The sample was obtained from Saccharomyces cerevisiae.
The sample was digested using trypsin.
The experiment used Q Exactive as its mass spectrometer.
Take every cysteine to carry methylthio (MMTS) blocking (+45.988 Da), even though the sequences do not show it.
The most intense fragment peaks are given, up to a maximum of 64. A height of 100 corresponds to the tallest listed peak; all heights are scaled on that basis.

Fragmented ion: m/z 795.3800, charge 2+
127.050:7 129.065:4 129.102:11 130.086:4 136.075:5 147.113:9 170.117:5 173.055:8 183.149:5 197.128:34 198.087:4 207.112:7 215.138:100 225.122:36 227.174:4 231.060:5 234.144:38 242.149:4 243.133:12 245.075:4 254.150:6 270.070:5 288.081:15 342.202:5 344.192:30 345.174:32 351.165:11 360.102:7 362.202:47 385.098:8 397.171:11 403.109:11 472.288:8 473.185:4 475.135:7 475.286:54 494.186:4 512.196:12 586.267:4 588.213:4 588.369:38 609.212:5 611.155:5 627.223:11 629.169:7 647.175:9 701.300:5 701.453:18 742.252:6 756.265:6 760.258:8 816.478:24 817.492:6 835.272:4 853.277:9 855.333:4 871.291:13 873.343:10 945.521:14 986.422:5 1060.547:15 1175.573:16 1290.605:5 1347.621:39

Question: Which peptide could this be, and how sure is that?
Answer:
#1 ELGDDDEDLLIQSK (prob. 0.99)

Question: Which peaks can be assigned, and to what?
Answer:
147.113  y1
234.144  y2
362.202  y3
475.286  y4
588.369  y5
701.453  y6
816.478  y7
945.521  y8
1060.547  y9
1175.573  y10
1290.605  y11
1347.621  y12
243.133  b2
129.102  y1-H2O
130.086  y1-NH3
344.192  y3-H2O
345.174  y3-NH3
225.122  b2-H2O
397.171  b4-H2O
512.196  b5-H2O
627.223  b6-H2O
756.265  b7-H2O
871.291  b8-H2O
215.138  a2
173.055  int GD
227.174  int LL
231.060  int DD
242.149  int IQ
245.075  int DE
288.081  int GDD
342.202  int DLL
360.102  int DDE
403.109  int GDDD
473.185  int DEDL